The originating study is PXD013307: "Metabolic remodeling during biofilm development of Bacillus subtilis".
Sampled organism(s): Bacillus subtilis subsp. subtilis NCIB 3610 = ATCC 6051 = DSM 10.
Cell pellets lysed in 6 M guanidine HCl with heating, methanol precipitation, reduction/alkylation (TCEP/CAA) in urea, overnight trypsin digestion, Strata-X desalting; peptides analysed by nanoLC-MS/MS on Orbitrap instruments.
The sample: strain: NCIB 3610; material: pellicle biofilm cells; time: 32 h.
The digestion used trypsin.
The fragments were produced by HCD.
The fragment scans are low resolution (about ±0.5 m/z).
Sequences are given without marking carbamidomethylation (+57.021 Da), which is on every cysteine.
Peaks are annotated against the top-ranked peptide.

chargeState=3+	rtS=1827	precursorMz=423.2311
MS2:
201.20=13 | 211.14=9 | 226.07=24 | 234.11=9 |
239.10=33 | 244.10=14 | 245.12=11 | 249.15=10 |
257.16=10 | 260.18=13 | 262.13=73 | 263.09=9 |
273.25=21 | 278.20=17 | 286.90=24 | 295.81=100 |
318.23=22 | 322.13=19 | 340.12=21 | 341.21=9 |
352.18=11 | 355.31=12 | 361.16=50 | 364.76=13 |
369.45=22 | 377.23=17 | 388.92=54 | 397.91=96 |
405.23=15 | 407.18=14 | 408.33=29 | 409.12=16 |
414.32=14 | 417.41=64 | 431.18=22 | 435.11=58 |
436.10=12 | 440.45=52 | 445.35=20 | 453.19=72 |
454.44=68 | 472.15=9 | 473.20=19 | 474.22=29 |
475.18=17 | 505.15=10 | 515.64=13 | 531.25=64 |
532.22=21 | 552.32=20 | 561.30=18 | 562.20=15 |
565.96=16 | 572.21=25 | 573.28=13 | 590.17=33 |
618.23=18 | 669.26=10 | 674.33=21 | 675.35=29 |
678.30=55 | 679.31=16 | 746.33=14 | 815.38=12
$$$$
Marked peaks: y_2 +DK (262.13), y_3 +V (361.16), y_4 +I (474.22), y_5 +G (531.25), y_6 +F (678.30), y_7 +H (815.38), y_7++ (408.33), y_10++ +TTI (565.96), b_2 +HT (239.10), b_3 +T (340.12), b_4 +I (453.19), b_5 +H (590.17), b_5++ (295.81), b_7++ +FG (397.91), b_8++ +I (454.44), b_10++ +VD (561.30), y_2-H2O (244.10), b_3-H2O (322.13), b_5-H2O (572.21), precursor-H2O+++ (417.41), y_5 isotope (532.22), y_6 isotope (679.31)
Putative IDs:
1) HTTIHFGIVDK - confident
Formula: C58H90N16O16
Intensity explained: 55%
Backbone bonds with an ion: 10 of 10
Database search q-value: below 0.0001
Protein: Uncharacterized protein YgaN (ygaN, P97028)
Stretches of unproven order: none